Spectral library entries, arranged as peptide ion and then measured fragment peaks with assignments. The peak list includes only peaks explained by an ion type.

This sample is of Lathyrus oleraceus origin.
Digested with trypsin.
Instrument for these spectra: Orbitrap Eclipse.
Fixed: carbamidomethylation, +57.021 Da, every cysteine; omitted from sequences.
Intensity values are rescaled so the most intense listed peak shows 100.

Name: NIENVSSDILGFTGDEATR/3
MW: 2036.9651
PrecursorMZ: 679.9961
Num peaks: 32
120.080 37 imm(F)
175.118 9 y1
200.138 34 a2
226.082 3 internal EN-H2O
228.134 11 b2
244.092 5 internal EN
276.165 4 y2
290.098 4 internal SSD
325.150 4 internal ENV-H2O
343.162 5 internal ENV
347.204 7 y3
357.175 7 b3
439.703 3 y8-H2O(2+)
458.235 4 y4-H2O
468.214 6 y9-H2O(2+)
471.220 10 b4
476.246 20 y4
553.261 5 b5-NH3
570.289 22 b5
591.272 11 y5
640.299 4 b6-NH3
648.295 59 y6
657.325 4 b6
749.342 56 y7
841.373 6 b8-H2O
859.380 21 b8
896.410 21 y8
953.433 100 y9
972.464 12 b9
1048.506 7 y10-H2O
1066.515 23 y10
1142.562 5 b11
ID confidence: confident, 99%

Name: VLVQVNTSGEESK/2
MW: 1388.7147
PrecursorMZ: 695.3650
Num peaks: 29
129.102 18 y1-H2O
130.086 9 y1-NH3
147.113 12 y1
185.165 99 a2
213.160 89 b2
228.134 41 internal VQ
234.144 12 y2
312.229 17 b3
327.203 9 internal VQV
341.219 11 internal LVQ
345.177 8 y3-H2O
363.188 7 y3
412.291 6 a4
440.287 17 b4
530.752 21 y10-H2O(2+)
539.759 6 y10(2+)
549.249 22 y5
589.294 6 y11(2+)
636.285 23 y6
737.333 24 y7
833.363 6 y8-H2O
834.346 9 y8-NH3
851.376 94 y8
932.440 7 y9-H2O
950.444 100 y9
1060.484 11 y10-H2O
1061.478 38 y10-NH3
1078.503 66 y10
1177.572 51 y11
ID confidence: confident, 99%

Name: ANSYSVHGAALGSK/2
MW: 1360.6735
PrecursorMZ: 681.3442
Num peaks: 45
110.071 7 imm(H)
129.102 13 y1-H2O
130.086 10 y1-NH3
136.075 8 imm(Y)
147.112 10 y1
169.060 12 b2-NH3
186.087 26 b2
216.135 5 y2-H2O
223.108 10 internal SY-CO
234.145 13 y2
251.102 4 internal SY
255.109 22 b3-H2O
273.120 24 b3
291.166 28 y3
320.124 6 internal SYS-H2O
337.161 6 internal HGAA
338.135 5 internal SYS
370.706 18 y8(2+)
404.251 16 y4
418.170 4 b4-H2O
420.238 4 y9(2+)
463.756 17 y10(2+)
475.289 13 y5
505.208 6 b5-H2O
545.290 19 y11(2+)
546.327 11 y6
579.802 9 y12-H2O(2+)
588.805 37 y12(2+)
603.347 75 y7
637.318 5 y13-NH3(2+)
645.824 18 y13(2+)
672.339 24 precursor-H2O(2+)
672.832 17 precursor-NH3(2+)
731.348 9 a7
740.406 100 y8
759.343 10 b7
816.371 4 b8
839.474 30 y9
887.400 11 b9
908.497 4 y10-H2O
926.505 62 y10
958.438 16 b10
1089.569 20 y11
1128.541 8 b12
1176.602 16 y12
ID confidence: confident, 99%

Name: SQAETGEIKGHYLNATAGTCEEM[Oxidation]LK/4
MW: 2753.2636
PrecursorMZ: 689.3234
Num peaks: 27
129.102 20 y1-H2O
136.076 15 imm(Y)
147.113 13 y1
173.092 16 internal AT
199.071 17 b2-NH3
201.087 16 internal AE
216.098 100 b2
260.198 10 y2
287.136 30 b3
407.233 14 y3
413.178 22 y6(2+)
483.208 15 y8-H2O(2+)
536.276 26 y4
647.308 10 y5-H2O
665.318 36 y5
761.352 22 y6-CH4SO
825.349 53 y6
862.394 9 y7-CH4SO
919.419 28 y8-CH4SO
926.401 15 y7
965.406 21 y8-H2O
983.417 47 y8
990.457 13 y9-CH4SO
1036.443 18 y9-H2O
1054.456 28 y9
1137.490 11 y10-H2O
1208.531 75 y11-H2O
ID confidence: confident, 99%